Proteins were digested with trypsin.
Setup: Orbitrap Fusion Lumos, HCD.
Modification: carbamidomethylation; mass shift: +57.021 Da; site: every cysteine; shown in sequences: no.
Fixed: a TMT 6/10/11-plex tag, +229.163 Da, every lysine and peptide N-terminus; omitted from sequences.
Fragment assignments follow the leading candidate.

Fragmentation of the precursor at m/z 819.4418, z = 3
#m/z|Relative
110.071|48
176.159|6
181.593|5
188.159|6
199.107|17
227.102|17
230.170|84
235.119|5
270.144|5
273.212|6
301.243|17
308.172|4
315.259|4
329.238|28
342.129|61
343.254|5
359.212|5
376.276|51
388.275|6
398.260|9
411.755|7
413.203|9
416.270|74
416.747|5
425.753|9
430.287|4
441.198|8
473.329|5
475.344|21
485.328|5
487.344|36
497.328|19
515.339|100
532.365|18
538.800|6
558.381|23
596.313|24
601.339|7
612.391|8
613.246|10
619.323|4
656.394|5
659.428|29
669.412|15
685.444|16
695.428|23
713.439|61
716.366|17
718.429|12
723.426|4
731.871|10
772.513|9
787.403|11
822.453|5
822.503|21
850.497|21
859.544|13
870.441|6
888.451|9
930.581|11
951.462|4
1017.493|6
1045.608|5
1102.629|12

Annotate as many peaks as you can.
376.276 -> y1, 475.344 -> y2, 723.426 -> y4, 329.238 -> b1, 416.270 -> b2, 515.339 -> b3, 612.391 -> b4, 713.439 -> b5, 850.497 -> b6, 425.753 -> b6++, 538.800 -> b8++, 596.313 -> b9++, 731.871 -> b12++, 558.381 -> y3-CH4SO, 659.428 -> y4-CH4SO, 772.513 -> y5-CH4SO, 859.544 -> y6-CH4SO, 930.581 -> y7-CH4SO, 1045.608 -> y8-CH4SO, 1102.629 -> y9-CH4SO, 398.260 -> b2-H2O, 497.328 -> b3-H2O, 695.428 -> b5-H2O, 416.747 -> b6-H2O++, 301.243 -> a1, 388.275 -> a2, 487.344 -> a3, 685.444 -> a5, 822.503 -> a6, 199.107 -> int. PT, 227.102 -> int. PE, 235.119 -> int. HP, 342.129 -> int. PED, 441.198 -> int. PEDV, 613.246 -> int. PEDVGD, 110.071 -> Imm-H, 230.170 -> intact tag

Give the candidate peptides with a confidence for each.
VSVPTHPEDVGDASLTM(ox)VK (confident, 99%)